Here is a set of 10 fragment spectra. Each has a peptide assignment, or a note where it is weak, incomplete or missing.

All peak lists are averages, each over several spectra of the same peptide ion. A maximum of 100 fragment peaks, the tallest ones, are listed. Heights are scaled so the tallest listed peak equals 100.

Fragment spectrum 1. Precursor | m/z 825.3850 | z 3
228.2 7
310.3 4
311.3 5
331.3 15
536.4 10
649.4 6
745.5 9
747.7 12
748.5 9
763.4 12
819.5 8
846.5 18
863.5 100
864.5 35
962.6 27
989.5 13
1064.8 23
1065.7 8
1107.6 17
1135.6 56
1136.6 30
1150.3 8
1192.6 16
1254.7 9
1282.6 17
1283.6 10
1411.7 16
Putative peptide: AGSFGPREDAFFETVTNLAC[Carbamidomethyl]ER [highly likely, 90%]
Interpreted peaks: 863.5 -> y7+ | 962.6 -> y8+ | 1192.6 -> y10+ | 1135.6 -> b11+ | 1282.6 -> b12+ | 1411.7 -> b13+ | 745.5 -> y6-NH3+ | 846.5 -> y7-NH3+ | 1107.6 -> a11+ | 1254.7 -> a12+ | 819.5 -> p-H2O+++ | 864.5 -> y7+ 13C | 1136.6 -> b11+ 13C | 1283.6 -> b12+ 13C

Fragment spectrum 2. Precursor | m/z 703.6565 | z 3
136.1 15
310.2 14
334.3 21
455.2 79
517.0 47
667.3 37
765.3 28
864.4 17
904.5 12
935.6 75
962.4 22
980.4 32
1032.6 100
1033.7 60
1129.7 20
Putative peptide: DRGGS[Phospho]PDASGPPPFRGPAYK [highly likely, 90%]
Interpreted peaks: 310.2 -> y2+ | 935.6 -> y8+ | 1032.6 -> y9+ | 517.0 -> y9++ | 1129.7 -> y10+ | 765.3 -> b7+ | 980.4 -> b10+ | 455.2 -> b5-H3PO4+ | 667.3 -> b7-H3PO4+ | 334.3 -> b7-H3PO4++ | 962.4 -> b10-H2O+ | 136.1 -> immonium Y | 1033.7 -> y9+ 13C

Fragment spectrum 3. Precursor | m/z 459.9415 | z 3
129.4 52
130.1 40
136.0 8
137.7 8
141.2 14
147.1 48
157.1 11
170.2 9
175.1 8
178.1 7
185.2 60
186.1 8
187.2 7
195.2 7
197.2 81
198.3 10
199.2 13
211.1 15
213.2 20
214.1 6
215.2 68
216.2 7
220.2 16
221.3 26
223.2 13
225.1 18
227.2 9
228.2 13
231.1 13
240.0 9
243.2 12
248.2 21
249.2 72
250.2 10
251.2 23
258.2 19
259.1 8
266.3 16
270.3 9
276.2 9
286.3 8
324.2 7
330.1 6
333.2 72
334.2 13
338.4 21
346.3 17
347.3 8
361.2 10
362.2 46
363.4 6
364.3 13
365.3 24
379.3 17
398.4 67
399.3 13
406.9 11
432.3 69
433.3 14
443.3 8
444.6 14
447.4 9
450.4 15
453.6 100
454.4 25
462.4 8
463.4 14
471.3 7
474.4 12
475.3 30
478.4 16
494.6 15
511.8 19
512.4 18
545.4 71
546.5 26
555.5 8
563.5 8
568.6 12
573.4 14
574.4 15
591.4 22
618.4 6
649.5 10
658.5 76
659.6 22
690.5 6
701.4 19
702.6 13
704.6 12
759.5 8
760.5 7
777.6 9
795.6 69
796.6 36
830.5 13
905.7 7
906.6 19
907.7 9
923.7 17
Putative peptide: ELLVQHLLVGEK [almost certain, 99%]
Interpreted peaks: 147.1 -> y1+ | 276.2 -> y2+ | 333.2 -> y3+ | 432.3 -> y4+ | 545.4 -> y5+ | 658.5 -> y6+ | 795.6 -> y7+ | 398.4 -> y7++ | 923.7 -> y8+ | 462.4 -> y8++ | 511.8 -> y9++ | 568.6 -> y10++ | 243.2 -> b2+ | 258.2 -> y2-H2O+ | 905.7 -> y8-H2O+ | 215.2 -> a2+ | 433.3 -> y4+ 13C | 546.5 -> y5+ 13C | 659.6 -> y6+ 13C | 796.6 -> y7+ 13C

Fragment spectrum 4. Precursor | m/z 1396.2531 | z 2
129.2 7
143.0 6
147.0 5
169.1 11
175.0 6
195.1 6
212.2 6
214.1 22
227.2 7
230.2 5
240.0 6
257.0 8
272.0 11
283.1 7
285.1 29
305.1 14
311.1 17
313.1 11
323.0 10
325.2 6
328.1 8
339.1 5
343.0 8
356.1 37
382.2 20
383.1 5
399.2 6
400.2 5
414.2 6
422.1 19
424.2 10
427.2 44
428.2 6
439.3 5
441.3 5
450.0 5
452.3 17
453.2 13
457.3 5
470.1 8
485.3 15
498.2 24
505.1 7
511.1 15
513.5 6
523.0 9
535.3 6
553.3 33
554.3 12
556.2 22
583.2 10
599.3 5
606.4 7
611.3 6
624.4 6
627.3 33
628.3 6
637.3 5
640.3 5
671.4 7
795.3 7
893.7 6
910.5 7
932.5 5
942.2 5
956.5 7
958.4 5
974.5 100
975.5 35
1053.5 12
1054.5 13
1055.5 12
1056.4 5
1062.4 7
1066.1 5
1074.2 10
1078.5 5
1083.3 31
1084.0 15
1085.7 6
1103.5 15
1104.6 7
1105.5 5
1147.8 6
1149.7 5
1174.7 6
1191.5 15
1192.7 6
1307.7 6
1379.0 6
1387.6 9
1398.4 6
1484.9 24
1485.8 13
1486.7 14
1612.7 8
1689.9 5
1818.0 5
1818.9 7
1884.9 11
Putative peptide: AAAAAAAEPALGLTKPNAVEPPQVTFSAK [almost certain, 99%]
Interpreted peaks: 147.0 -> y1+ | 305.1 -> y3+ | 452.3 -> y4+ | 553.3 -> y5+ | 974.5 -> y9+ | 1103.5 -> y10+ | 1484.9 -> y14+ | 1612.7 -> y15+ | 1083.3 -> y21++ | 1147.8 -> y22++ | 143.0 -> b2+ | 214.1 -> b3+ | 285.1 -> b4+ | 356.1 -> b5+ | 427.2 -> b6+ | 498.2 -> b7+ | 627.3 -> b8+ | 795.3 -> b10+ | 1078.5 -> b13+ | 1307.7 -> b15+ | 1818.0 -> b20+ | 535.3 -> y5-H2O+ | 956.5 -> y9-H2O+ | 1074.2 -> y21-H2O++ | 328.1 -> a5+ | 399.2 -> a6+ | 599.3 -> a8+ | 428.2 -> b6+ 13C | 554.3 -> y5+ 13C | 628.3 -> b8+ 13C | 975.5 -> y9+ 13C | 1104.6 -> y10+ 13C | 1485.8 -> y14+ 13C | 1818.9 -> b20+ 13C

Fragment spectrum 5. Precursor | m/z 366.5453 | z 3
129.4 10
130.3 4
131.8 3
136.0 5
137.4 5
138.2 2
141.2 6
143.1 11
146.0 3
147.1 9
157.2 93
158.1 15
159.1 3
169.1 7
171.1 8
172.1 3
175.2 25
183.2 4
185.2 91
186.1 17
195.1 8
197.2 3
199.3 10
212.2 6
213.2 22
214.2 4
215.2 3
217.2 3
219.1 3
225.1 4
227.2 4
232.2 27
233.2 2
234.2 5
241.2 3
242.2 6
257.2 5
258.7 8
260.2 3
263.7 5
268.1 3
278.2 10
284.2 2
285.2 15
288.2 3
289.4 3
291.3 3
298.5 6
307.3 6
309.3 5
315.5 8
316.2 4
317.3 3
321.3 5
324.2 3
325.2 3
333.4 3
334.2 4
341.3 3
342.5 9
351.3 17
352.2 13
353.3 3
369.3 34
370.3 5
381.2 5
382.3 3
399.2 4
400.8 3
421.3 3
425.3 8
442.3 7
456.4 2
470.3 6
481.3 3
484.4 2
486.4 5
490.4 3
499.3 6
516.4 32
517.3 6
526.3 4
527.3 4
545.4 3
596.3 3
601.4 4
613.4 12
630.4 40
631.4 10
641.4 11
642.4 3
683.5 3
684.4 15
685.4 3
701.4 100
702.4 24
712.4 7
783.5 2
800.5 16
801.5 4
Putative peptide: ALLVANFHGR [almost certain, 99%]
Interpreted peaks: 175.2 -> y1+ | 232.2 -> y2+ | 369.3 -> y3+ | 516.4 -> y4+ | 258.7 -> y4++ | 630.4 -> y5+ | 701.4 -> y6+ | 800.5 -> y7+ | 185.2 -> b2+ | 199.3 -> b4++ | 613.4 -> y5-NH3+ | 684.4 -> y6-NH3+ | 157.2 -> a2+ or y1-H2O+ | 351.3 -> y6++ or y3-H2O+ | 370.3 -> y3+ 13C | 517.3 -> y4+ 13C | 631.4 -> y5+ 13C | 685.4 -> y6-NH3+ 13C | 702.4 -> y6+ 13C | 801.5 -> y7+ 13C

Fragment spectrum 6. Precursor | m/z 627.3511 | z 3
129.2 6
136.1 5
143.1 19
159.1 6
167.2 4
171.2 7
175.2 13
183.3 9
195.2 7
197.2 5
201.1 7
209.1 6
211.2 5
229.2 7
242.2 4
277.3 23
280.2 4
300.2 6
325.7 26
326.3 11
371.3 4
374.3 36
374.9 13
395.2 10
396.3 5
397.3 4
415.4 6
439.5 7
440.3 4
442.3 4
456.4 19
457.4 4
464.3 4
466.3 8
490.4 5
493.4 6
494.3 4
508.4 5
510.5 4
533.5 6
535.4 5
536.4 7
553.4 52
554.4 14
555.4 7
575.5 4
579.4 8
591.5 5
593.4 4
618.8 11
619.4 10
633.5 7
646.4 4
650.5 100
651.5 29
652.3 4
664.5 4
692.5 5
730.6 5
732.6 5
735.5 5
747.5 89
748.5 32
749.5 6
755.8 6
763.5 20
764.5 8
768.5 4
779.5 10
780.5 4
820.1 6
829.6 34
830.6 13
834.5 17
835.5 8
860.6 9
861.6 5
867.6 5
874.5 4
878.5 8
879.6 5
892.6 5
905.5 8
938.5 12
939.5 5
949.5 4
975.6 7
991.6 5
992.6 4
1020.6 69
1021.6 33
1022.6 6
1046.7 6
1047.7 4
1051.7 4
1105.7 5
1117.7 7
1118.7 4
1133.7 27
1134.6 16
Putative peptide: AAVEALAHAADLPPPPLAR [almost certain, 99%]
Interpreted peaks: 175.2 -> y1+ | 456.4 -> y4+ | 553.4 -> y5+ | 277.3 -> y5++ | 650.5 -> y6+ | 325.7 -> y6++ | 747.5 -> y7+ | 374.3 -> y7++ | 860.6 -> y8+ | 975.6 -> y9+ | 1046.7 -> y10+ | 1117.7 -> y11+ | 820.1 -> y16++ | 143.1 -> b2+ | 242.2 -> b3+ | 371.3 -> b4+ | 442.3 -> b5+ | 763.5 -> b8+ | 834.5 -> b9+ | 905.5 -> b10+ | 1020.6 -> b11+ | 1133.7 -> b12+ | 664.5 -> b14++ | 535.4 -> y5-H2O+ | 536.4 -> y5-NH3+ | 633.5 -> y6-NH3+ | 457.4 -> y4+ 13C | 554.4 -> y5+ 13C | 651.5 -> y6+ 13C | 748.5 -> y7+ 13C | 764.5 -> b8+ 13C | 835.5 -> b9+ 13C | 861.6 -> y8+ 13C | 1021.6 -> b11+ 13C | 1047.7 -> y10+ 13C | 1118.7 -> y11+ 13C | 1134.6 -> b12+ 13C

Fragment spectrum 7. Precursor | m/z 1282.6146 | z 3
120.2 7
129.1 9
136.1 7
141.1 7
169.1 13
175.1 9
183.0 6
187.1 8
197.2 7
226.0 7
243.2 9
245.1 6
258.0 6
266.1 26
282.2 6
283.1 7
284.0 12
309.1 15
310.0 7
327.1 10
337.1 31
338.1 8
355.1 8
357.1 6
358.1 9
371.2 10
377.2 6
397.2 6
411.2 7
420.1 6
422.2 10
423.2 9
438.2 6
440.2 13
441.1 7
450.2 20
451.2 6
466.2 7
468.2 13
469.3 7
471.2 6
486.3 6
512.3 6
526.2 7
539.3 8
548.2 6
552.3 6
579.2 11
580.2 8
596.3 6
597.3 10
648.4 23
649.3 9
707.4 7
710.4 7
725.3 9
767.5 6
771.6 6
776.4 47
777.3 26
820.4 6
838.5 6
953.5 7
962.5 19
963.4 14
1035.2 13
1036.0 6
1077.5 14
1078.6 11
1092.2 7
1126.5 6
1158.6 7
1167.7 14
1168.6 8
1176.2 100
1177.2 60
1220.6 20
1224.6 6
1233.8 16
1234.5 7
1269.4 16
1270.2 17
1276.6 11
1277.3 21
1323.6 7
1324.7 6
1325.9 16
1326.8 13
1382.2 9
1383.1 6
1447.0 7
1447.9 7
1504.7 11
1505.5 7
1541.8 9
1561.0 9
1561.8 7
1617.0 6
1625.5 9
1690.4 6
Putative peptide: EGPALEQLDELLADPAN[Deamidated]HGAFDFAFVDADKPNYVR [highly likely, 85%] or EGPALEQLDELLADPANHGAFDFAFVDADKPN[Deamidated]YVR [less likely, 10%]
The fragments leave the site open.
Interpreted peaks, taking the likeliest candidate: 175.1 -> y1+ | 648.4 -> y5+ | 776.4 -> y6+ | 962.5 -> y8+ | 1077.5 -> y9+ | 539.3 -> y9++ | 1323.6 -> y11+ | 1541.8 -> y13+ | 1035.2 -> y18++ | 1176.2 -> y21++ | 1269.4 -> y23++ | 1447.0 -> y26++ | 1504.7 -> y27++ | 1561.0 -> y28++ | 1625.5 -> y29++ | 1220.6 -> y33+++ | 187.1 -> b2+ | 284.0 -> b3+ | 355.1 -> b4+ | 468.2 -> b5+ | 597.3 -> b6+ | 725.3 -> b7+ | 838.5 -> b8+ | 420.1 -> y3-NH3+ | 1158.6 -> y10-H2O+ | 1167.7 -> y21-H2O++ | 266.1 -> b3-H2O+ | 337.1 -> b4-H2O+ | 450.2 -> b5-H2O+ | 579.2 -> b6-H2O+ | 820.4 -> b8-H2O+ | 327.1 -> a4+ | 1233.8 -> y22++ or y34-H2O+++ | 1276.6 -> p-H2O+++ | 136.1 -> immonium Y | 451.2 -> b5-H2O+ 13C | 649.3 -> y5+ 13C | 777.3 -> y6+ 13C | 963.4 -> y8+ 13C | 1078.6 -> y9+ 13C | 1324.7 -> y11+ 13C

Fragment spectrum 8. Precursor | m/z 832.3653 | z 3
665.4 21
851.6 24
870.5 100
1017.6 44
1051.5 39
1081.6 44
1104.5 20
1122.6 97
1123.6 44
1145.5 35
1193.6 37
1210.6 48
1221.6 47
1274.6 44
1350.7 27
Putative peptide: EYRDTTLN[Deamidated]GAVEQM[Oxidation]YNEMASR [more likely than not, 80%] or EYRDTTLN[Deamidated]GAVEQMYNEM[Oxidation]ASR [less likely, 10%]
The fragments leave the site open.
Interpreted peaks, taking the likeliest candidate: 870.5 -> y7+ | 1017.6 -> y8+ | 1145.5 -> y9+ | 1274.6 -> y10+ | 665.4 -> b5+ | 1051.5 -> b9+ | 1122.6 -> b10+ | 1221.6 -> b11+ | 1350.7 -> b12+ | 1104.5 -> b10-H2O+ | 851.6 -> a7+ | 1123.6 -> b10+ 13C

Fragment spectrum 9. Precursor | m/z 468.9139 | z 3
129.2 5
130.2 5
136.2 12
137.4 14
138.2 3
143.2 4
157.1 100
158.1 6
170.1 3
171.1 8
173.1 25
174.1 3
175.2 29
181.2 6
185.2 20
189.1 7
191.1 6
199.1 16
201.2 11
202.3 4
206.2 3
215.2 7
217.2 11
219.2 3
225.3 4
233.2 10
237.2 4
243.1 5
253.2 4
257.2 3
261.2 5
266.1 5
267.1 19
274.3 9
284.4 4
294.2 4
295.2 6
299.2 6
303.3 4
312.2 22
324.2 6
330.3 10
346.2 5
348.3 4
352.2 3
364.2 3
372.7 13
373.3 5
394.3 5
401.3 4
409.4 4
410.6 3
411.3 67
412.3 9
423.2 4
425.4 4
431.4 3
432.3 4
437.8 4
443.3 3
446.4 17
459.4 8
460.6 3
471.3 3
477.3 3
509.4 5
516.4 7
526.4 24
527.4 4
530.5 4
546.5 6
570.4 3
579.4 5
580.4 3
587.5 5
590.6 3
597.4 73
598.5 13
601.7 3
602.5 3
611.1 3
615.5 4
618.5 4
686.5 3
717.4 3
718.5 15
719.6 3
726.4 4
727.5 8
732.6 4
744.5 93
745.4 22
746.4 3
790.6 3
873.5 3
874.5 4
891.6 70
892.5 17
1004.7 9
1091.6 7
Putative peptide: ALESLFFADHVR [almost certain, 99%]
Interpreted peaks: 175.2 -> y1+ | 274.3 -> y2+ | 411.3 -> y3+ | 526.4 -> y4+ | 597.4 -> y5+ | 744.5 -> y6+ | 372.7 -> y6++ | 891.6 -> y7+ | 446.4 -> y7++ | 1004.7 -> y8+ | 1091.6 -> y9+ | 546.5 -> y9++ | 185.2 -> b2+ | 401.3 -> b4+ | 201.2 -> b4++ | 394.3 -> y3-NH3+ | 579.4 -> y5-H2O+ | 157.1 -> a2+ or y1-H2O+ | 412.3 -> y3+ 13C | 527.4 -> y4+ 13C | 598.5 -> y5+ 13C | 745.4 -> y6+ 13C | 892.5 -> y7+ 13C

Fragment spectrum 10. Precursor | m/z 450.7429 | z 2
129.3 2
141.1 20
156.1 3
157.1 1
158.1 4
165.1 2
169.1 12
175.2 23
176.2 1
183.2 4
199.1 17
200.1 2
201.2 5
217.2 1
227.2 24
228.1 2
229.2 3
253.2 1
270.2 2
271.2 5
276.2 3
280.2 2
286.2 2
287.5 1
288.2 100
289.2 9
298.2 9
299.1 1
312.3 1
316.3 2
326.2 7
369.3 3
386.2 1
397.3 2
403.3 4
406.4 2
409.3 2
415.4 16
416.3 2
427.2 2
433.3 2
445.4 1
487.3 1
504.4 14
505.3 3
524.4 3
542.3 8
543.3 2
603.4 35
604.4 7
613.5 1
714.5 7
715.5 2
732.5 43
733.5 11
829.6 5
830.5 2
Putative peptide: APEVTDIR [almost certain, 99%]
Interpreted peaks: 175.2 -> y1+ | 288.2 -> y2+ | 403.3 -> y3+ | 504.4 -> y4+ | 603.4 -> y5+ | 732.5 -> y6+ | 829.6 -> y7+ | 415.4 -> y7++ | 169.1 -> b2+ | 298.2 -> b3+ | 397.3 -> b4+ | 158.1 -> y1-NH3+ | 271.2 -> y2-NH3+ | 714.5 -> y6-H2O+ | 280.2 -> b3-H2O+ | 141.1 -> a2+ | 369.3 -> a4+ | 505.3 -> y4+ 13C | 604.4 -> y5+ 13C | 733.5 -> y6+ 13C | 830.5 -> y7+ 13C

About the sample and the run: The sample was prepared from Zea mays. Peptides were fragmented with HCD. Low-resolution MS/MS; allow 0.5 m/z on fragment masses.